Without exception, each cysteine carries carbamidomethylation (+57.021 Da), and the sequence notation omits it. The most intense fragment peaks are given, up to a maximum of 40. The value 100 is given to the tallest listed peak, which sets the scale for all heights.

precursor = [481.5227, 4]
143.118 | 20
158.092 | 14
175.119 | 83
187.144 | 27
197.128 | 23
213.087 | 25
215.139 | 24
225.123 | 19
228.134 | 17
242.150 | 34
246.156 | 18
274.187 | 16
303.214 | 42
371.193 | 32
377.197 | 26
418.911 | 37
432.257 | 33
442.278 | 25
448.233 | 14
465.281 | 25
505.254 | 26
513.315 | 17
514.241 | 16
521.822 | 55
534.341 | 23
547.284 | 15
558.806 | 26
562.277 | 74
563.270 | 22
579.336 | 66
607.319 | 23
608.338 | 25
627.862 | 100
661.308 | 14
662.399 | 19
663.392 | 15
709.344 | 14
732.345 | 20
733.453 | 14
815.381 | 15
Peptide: LQELNAPDIIIRN[+0.9840]EKR
Match confidence: very strong
Chemical formula: C83H143N25O27
Monoisotopic mass: 1922.0585 Da
Share of listed intensity explained: 52%
Cleavages seen: 10 of 15
Annotation:
- y1-NH3, 158.09
- y1, 175.12
- int PD, 213.09
- b2-NH3, 225.12
- int LN, 228.13
- b2, 242.15
- y2, 303.21
- b3, 371.19
- y10^3, 418.91
- y3, 432.26
- y7^2, 465.28
- y8^2, 521.82
- y4, 547.28
- y9^2, 579.34
- y10^2, 627.86

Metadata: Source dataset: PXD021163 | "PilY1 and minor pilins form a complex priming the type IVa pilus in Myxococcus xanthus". Organism: Myxococcus xanthus DK 1622. Experimental condition: strain: DK1622 derivative. Proteins were subjected to digestion with trypsin. The instrument used was Q Exactive.